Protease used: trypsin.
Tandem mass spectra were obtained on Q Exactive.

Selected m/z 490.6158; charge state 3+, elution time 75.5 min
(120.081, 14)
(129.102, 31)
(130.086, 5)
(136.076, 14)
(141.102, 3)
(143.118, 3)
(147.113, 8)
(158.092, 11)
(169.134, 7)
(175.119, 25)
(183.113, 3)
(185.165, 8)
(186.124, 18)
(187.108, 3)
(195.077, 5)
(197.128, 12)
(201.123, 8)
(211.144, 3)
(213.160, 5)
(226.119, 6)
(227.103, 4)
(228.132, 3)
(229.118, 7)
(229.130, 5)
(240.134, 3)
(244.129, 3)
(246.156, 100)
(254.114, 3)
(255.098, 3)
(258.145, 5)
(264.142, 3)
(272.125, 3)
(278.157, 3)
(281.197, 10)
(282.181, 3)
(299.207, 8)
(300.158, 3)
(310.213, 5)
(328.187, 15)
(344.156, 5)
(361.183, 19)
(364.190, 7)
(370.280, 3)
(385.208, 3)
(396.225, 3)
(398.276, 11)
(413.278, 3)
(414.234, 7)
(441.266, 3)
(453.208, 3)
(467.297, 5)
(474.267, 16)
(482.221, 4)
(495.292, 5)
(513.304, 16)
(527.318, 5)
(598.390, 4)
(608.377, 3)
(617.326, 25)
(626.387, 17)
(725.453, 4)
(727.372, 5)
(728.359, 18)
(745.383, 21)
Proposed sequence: GKIVDLVQE[Methyl]LDAR (good)
PTMs: methylation on E9; Formula: C64H112N18O21; Precursor error: +0.4 ppm; Backbone bonds with an ion: 11 of 12; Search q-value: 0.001; Observed mass: 1468.826 Da; Residues whose order the peaks leave open: G1-K2
Identified fragments:
| m/z | ion |
|---|---|
| 246.156 | y2 |
| 175.119 | y1 |
| 617.326 | y5 |
| 745.383 | y6 |
| 361.183 | y3 |
| 728.359 | y6-NH3 |
| 186.124 | b2 |
| 626.387 | b6 |
| 513.304 | b5 |
| 474.267 | y4 |
| 328.187 | internal IVD |
| 158.092 | y1-NH3 |
| 398.276 | b4 |
| 281.197 | b3-H2O |
| 201.123 | internal DL-CO |
| 299.207 | b3 |
| 185.165 | internal IV-CO |
| 364.190 | y6-H2O++ |
| 229.118 | internal DL |
| 727.372 | y6-H2O |
| 229.130 | y2-NH3 |
| 344.156 | y3-NH3 |
| 495.292 | b5-H2O |
| 213.160 | internal IV |
| 598.390 | a6 |
| 725.453 | b7 |
| 608.377 | b6-H2O |
| 228.132 | internal VQ |
| 385.208 | internal QE[Methyl]L |
| 370.280 | a4 |
| 300.158 | y5-H2O++ |
| 244.129 | internal QE[Methyl]-CO |
| 272.125 | internal QE[Methyl] |
| 141.102 | b3-H2O++ |
| 254.114 | internal QE[Methyl]-H2O |
| 282.181 | b3-NH3 |